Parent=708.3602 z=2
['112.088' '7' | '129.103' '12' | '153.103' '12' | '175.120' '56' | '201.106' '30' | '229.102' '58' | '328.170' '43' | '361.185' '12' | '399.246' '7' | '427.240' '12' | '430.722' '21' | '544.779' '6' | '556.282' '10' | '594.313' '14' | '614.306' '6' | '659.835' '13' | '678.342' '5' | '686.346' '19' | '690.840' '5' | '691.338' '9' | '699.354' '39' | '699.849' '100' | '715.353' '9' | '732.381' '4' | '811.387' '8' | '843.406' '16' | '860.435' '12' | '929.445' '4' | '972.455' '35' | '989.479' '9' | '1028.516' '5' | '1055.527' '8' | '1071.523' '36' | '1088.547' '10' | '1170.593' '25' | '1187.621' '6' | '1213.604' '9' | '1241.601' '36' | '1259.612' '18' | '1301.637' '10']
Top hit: PMVVEQTNRGER, probability 99%
Precursor error: +5.0 ppm
Bonds covered: 8 of 11
Termini: one end was not made by the enzyme
Identified fragments: 112.088 = imm. R-NH3; 175.120 = y1; 201.106 = a2; 229.102 = b2; 328.170 = b3; 361.185 = y3; 399.246 = a4; 427.240 = b4; 430.722 = y7^2+; 544.779 = y9^2+; 556.282 = b5; 594.313 = y10^2+; 614.306 = y5-NH3; 659.835 = y11^2+; 699.354 = p-H2O^2+; 699.849 = p-NH3^2+; 715.353 = y6-NH3; 732.381 = y6; 843.406 = y7-NH3; 860.435 = y7; 972.455 = y8-NH3; 989.479 = y8; 1055.527 = b9; 1071.523 = y9-NH3; 1088.547 = y9; 1170.593 = y10-NH3; 1187.621 = y10; 1213.604 = a11; 1241.601 = b11; 1301.637 = y11-NH3

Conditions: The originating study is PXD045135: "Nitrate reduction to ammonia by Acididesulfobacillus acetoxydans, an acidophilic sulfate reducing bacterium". Species: Acididesulfobacillus acetoxydans. The sample: strain: DSM 29876; material: cells; medium: anoxic basal medium with glycerol and yeast extract; time: mid-exponential phase; treatment: sulfate as electron acceptor (20 mM sulfate). Proteins were subjected to digestion with trypsin. The instrument in this experiment was Orbitrap Exploris 480; ions were fragmented by HCD.